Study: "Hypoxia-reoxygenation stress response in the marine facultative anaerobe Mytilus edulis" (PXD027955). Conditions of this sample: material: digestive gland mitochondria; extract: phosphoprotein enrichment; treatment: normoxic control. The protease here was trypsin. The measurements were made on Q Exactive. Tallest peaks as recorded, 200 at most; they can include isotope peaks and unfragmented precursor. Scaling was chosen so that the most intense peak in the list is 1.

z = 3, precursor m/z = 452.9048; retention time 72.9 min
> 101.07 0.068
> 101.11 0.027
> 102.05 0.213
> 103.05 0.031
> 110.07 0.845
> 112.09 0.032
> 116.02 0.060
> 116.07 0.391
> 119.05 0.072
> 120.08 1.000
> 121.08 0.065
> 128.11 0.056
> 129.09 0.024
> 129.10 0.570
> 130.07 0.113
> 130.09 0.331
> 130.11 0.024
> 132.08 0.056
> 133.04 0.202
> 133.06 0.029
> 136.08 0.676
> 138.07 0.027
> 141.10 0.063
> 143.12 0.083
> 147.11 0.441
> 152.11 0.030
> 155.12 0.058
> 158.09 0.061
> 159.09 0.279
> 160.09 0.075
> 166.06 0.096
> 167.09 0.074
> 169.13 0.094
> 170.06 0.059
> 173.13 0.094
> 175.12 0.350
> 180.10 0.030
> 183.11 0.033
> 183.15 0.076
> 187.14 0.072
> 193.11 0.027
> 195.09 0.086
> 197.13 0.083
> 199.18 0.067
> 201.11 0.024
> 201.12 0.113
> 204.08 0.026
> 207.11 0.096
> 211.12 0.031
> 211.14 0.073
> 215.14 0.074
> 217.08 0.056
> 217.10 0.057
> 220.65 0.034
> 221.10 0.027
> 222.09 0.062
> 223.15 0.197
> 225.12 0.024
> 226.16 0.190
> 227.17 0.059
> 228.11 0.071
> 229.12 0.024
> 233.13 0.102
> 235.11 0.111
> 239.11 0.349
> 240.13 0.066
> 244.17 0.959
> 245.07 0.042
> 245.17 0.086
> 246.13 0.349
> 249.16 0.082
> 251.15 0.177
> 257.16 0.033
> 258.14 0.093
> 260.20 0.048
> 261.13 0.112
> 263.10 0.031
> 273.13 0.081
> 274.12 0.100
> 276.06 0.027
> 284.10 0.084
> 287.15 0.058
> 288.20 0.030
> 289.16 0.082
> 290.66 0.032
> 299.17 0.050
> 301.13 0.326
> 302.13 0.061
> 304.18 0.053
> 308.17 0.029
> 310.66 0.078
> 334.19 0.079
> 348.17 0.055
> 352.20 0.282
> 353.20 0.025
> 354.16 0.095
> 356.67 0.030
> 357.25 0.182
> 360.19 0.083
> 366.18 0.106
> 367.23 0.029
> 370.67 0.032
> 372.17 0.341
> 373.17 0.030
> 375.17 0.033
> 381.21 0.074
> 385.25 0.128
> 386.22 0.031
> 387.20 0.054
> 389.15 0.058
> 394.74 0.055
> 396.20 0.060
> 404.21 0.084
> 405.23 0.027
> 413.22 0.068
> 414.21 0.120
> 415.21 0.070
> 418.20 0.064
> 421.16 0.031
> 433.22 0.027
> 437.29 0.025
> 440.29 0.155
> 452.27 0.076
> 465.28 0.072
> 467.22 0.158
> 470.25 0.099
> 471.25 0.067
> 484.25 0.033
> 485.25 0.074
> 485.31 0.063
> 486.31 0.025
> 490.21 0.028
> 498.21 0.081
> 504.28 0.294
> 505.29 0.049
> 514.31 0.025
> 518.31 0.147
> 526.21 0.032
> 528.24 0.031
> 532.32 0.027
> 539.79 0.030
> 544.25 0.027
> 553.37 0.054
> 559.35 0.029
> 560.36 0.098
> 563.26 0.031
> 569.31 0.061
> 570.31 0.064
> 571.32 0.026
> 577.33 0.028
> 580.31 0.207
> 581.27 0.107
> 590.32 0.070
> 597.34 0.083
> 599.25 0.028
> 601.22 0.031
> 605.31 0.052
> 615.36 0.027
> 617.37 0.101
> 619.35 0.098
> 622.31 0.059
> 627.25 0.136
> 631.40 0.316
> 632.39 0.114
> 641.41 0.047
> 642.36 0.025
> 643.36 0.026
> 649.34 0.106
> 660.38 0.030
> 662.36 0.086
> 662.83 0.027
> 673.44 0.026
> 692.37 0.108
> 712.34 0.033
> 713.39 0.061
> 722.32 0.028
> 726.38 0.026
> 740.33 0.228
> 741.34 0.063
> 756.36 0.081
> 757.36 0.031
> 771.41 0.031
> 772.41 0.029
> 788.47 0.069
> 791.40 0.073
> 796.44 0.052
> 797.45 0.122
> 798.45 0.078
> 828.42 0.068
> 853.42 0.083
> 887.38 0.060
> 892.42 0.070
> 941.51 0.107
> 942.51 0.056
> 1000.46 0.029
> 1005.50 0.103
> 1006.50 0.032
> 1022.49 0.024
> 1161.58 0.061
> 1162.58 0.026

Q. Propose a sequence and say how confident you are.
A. LTHLDC[+57.0215]LM[+15.9949]LPK
Estimated confidence: 99%

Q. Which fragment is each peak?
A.
y1	147.11
y2	244.17
y3	357.25
y4	504.28
y5	617.37
y7	892.42
y8	1005.50
y10^2	622.31
y10^3	415.21
b2	215.14
b3	352.20
b4	465.28
b5	580.31
b5^2	290.66
b6	740.33
b6^2	370.67
b7	853.42
b8	1000.46
y1-H2O	129.10
y1-NH3	130.09
y2-H2O	226.16
y4-CH4SO	440.29
y5-CH4SO	553.37
y7-CH4SO	828.42
y8-CH4SO	941.51
b2-H2O	197.13
b3-H2O	334.19
b6-H2O	722.32
b7-H2O^2	418.20
a2	187.14
a4	437.29
a6	712.34
HLD internal	366.18
LDC[+57.0215] internal	389.15
C[+57.0215]LM[+15.9949] internal	421.16
THLD internal	467.22
HLDC[+57.0215] internal	526.21
imm K	101.11
imm H	110.07
imm C(cam)	133.04
y1-H2O+i	130.11
y2+i	245.17
b3+i	353.20
y4+i	505.29
b6+i	741.34
y8-CH4SO+i	942.51
y8+i	1006.50